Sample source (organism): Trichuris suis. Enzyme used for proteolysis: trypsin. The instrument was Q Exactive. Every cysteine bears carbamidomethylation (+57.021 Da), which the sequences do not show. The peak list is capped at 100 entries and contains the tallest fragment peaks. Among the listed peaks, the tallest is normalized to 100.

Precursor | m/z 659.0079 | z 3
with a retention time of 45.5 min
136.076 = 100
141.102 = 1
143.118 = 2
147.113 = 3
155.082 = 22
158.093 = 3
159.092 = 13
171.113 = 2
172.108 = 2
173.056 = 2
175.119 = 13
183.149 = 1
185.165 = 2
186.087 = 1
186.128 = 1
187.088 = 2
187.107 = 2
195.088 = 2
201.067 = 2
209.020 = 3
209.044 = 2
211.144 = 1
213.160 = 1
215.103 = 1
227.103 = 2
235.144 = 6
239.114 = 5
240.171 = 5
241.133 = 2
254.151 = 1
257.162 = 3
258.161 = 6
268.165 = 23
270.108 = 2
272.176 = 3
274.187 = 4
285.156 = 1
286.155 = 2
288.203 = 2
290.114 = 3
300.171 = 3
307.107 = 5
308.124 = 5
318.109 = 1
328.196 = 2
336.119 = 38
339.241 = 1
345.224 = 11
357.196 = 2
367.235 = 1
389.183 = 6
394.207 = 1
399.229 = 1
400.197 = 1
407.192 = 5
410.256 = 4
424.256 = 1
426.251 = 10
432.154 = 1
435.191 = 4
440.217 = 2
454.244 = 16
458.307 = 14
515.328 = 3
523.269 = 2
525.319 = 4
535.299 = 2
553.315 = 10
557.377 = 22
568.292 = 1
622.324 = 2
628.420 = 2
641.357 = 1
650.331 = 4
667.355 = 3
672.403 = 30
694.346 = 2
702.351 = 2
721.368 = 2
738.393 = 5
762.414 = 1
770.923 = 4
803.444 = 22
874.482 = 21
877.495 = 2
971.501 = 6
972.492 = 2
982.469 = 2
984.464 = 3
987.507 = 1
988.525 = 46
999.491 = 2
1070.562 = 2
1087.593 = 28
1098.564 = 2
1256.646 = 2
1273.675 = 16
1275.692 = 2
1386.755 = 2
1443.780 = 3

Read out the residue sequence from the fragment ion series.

A neutral mass of 1974.002 Da follows from the precursor at m/z 659.0079 with charge 3+.

Series: y; read from: C-terminus; start: water plus a proton (19.018):
y1 175.119: +156.101 = R
y2 274.187: +99.068 = V
y3 345.224: +71.037 = A
y4 458.307: +113.083 = L/I
y5 557.377: +99.070 = V
y6 672.403: +115.026 = D
y7 803.444: +131.041 = M
y8 874.482: +71.038 = A
y9 988.525: +114.043 = N
y10 1087.593: +99.068 = V
y11 1273.675: +186.082 = W
y12 1386.755: +113.080 = L/I
y13 1443.780: +57.025 = G
Going from the last y ion to the whole peptide (MH+): 531.23 = an unread stretch

The b ions, taken from the N-terminus, build up from a proton (1.007):
b2 173.056: +172.049 = a gap that may be D + G (this step gives no order)
b3 336.119: +163.063 = Y
b4 435.191: +99.072 = V
b ion 702.351: +267.160 = an unread stretch

The complement of y 1443.780 lies 97.05 from b 435.191: P

What the steps support is [172.049 Da]YVPGLWVNAMDVLAVR; they leave the rest open. Each L may be isoleucine.

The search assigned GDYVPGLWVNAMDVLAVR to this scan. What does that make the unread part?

GD accounts for the 172.049 gap (calc. 172.048).
Peptide mass: 1974.003 Da (calculated).

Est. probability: 0.99
Peak annotations:
  136.076 imm(Y)
  143.118 internal-GL-28
  155.082 internal-PG
  158.093 y1-17
  159.092 imm(W)
  171.113 internal-GL
  173.056 b2
  175.119 y1
  185.165 internal-VL-28
  186.087 internal-NA
  187.107 internal-DV-28
  213.160 internal-VL
  215.103 internal-DV
  254.151 internal-VPG
  257.162 y2-17
  258.161 internal-WV-28
  268.165 internal-PGL
  272.176 internal-LW-28
  274.187 y2
  285.156 internal-VNA
  286.155 internal-WV
  300.171 internal-LW
  308.124 a3
  318.109 b3-18
  328.196 y3-17
  336.119 b3
  345.224 y3
  367.235 internal-VPGL
  400.197 internal-WVN
  407.192 a4
  432.154 internal-NAMD
  435.191 b4
  454.244 internal-PGLW
  458.307 y4
  535.299 y10-18(2+)
  553.315 internal-PGLWV
  557.377 y5
  667.355 internal-PGLWVN
  672.403 y6
  702.351 b7
  762.414 y14-17(2+)
  770.923 y14(2+)
  803.444 y7
  874.482 y8
  971.501 y9-17
  988.525 y9
  1070.562 y10-17
  1087.593 y10
  1256.646 y11-17
  1273.675 y11
  1386.755 y12
  1443.780 y13